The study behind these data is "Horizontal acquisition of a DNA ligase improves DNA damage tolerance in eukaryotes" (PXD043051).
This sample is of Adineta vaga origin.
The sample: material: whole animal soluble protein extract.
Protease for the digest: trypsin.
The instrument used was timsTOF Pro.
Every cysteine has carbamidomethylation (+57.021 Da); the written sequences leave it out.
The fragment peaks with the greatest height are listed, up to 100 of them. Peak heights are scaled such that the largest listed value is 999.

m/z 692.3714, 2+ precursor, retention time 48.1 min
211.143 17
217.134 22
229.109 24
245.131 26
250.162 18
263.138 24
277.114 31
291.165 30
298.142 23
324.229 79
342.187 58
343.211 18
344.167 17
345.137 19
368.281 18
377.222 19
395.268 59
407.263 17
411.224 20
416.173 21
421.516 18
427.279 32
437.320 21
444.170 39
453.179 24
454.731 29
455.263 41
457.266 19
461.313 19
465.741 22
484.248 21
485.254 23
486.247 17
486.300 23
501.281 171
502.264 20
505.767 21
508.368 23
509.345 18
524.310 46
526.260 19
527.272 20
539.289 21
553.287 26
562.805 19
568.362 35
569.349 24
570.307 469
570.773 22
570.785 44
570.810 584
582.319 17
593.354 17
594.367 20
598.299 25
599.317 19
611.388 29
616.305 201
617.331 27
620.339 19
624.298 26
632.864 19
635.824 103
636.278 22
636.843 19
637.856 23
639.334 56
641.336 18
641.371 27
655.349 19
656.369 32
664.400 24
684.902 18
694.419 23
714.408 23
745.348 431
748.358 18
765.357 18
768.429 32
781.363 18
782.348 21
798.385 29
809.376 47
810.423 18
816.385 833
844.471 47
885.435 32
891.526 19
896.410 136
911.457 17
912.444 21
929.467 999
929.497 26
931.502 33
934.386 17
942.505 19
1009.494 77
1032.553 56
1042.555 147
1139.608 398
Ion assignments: y4 at 501.28, y5 at 616.31, y6 at 745.35, y7 at 816.39, y8 at 929.47, y9 at 1042.56, y10 at 1139.61, y10^2 at 570.31, y11^2 at 635.82, b2 at 245.13, b3 at 342.19, b4 at 455.26, b5 at 568.36, b7 at 768.43, y4-NH3 at 484.25, y5-H2O at 598.30, y7-H2O at 798.39, y8-H2O at 911.46, y8-NH3 at 912.44, a2 at 217.13, int. PI at 211.14, int. PII at 324.23, int. PIIA at 395.27, int. AEDQ at 444.17, int. PIIAE at 524.31, int. PIIAED at 639.33, y10^2+i at 570.81
First choice: IMPIIAEDQTPR
Match probability: 99%
Share of listed intensity explained: 73%; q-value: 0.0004; Precursor neutral mass: 1382.728 Da